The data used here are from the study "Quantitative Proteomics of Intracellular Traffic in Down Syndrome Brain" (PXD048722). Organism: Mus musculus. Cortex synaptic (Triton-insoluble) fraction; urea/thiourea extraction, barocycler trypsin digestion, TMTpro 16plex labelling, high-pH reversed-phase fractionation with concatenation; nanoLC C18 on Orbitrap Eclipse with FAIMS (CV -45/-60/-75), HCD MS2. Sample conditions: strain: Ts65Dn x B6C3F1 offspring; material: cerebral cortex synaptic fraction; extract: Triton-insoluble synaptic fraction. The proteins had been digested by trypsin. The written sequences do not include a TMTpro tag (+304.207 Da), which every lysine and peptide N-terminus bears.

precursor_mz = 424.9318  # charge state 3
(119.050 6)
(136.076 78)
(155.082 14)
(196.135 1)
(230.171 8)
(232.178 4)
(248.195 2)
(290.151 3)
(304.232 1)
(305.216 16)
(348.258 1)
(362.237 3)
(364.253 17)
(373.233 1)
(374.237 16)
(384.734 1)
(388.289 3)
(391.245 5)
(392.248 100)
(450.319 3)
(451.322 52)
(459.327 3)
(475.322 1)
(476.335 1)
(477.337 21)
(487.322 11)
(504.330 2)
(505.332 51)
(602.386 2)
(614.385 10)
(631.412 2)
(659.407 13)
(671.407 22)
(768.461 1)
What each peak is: 671.407: y5, 768.461: y6, 384.734: y6++, 392.248: b1, 505.332: b2, 602.386: b3, 487.322: b2-H2O, 364.253: a1, 477.337: a2, 305.216: cleaved tag
Matches:
#1 SLPRRSPR 0.85
#2 none of these 0.15
Formula: C48[13C]7H98N18[15N]2O14
Error: -0.9 ppm
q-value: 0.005
Protein's organism: Mus musculus
Observed mass: 1271.774 Da
Residues whose order the peaks leave open: R4-R8